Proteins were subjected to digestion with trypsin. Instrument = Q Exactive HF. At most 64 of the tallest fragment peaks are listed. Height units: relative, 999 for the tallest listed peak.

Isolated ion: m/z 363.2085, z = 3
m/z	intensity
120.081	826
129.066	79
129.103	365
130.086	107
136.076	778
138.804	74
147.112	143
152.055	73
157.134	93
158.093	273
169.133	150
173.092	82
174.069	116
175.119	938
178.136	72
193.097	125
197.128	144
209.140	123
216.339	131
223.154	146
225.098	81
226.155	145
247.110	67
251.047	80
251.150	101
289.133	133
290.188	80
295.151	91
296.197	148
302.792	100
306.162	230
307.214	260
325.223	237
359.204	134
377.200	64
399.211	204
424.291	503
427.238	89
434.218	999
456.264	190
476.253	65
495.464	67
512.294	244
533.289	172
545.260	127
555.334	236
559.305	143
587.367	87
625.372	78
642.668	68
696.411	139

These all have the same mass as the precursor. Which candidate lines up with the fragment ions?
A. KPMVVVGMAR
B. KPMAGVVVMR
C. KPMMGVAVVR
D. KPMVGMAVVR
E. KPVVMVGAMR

E
Matched b and y ions: 7 for A, 3 for B, 3 for C, 3 for D and 9 for E.

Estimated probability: 99%
Fragment matches:
y(1) +R	175.119
y(2) +M	306.162
y(3) +A	377.200
y(4) +G	434.218
y(5) +V	533.289
b(2) +KP	226.155
b(3) +V	325.223
b(4) +V	424.291
b(5) +M	555.334
y(1)-NH3	158.093
y(2)-NH3	289.133
b(3)-H2O	307.214
internal-GA	129.066
internal-PV-CO	169.133
internal-PV	197.128
internal-PVV	296.197
internal-PVVM	427.238